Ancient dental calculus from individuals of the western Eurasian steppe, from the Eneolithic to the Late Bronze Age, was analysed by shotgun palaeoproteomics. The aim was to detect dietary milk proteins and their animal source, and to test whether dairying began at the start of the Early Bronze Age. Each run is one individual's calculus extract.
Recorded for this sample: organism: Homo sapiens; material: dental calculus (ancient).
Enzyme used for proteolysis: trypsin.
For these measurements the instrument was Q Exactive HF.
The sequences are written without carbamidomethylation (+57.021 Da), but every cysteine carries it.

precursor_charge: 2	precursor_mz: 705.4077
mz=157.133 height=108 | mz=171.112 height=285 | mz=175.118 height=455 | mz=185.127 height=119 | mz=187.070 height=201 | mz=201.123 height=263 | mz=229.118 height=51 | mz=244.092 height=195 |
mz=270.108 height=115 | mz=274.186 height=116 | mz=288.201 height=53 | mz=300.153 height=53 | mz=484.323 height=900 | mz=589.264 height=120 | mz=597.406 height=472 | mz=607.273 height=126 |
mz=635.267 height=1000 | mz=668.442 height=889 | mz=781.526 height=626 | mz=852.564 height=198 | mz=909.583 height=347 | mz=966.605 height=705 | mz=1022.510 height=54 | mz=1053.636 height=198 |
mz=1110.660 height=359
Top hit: LGEGSGGALALPLVR (firm, 99%)
Mods: none
Error: -2.1 ppm
Backbone bonds with an ion: 12 of 14
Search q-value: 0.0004
Order taken from the database: L1-G2, P12-L13
Explained peaks:
157.133  int AL-CO
171.112  b2
175.118  y1
185.127  int AL
187.070  int GE
244.092  int GEG
274.186  y2
300.153  b3
484.323  y4
597.406  y5
668.442  y6
781.526  y7
852.564  y8
909.583  y9
966.605  y10
1053.636  y11
1110.660  y12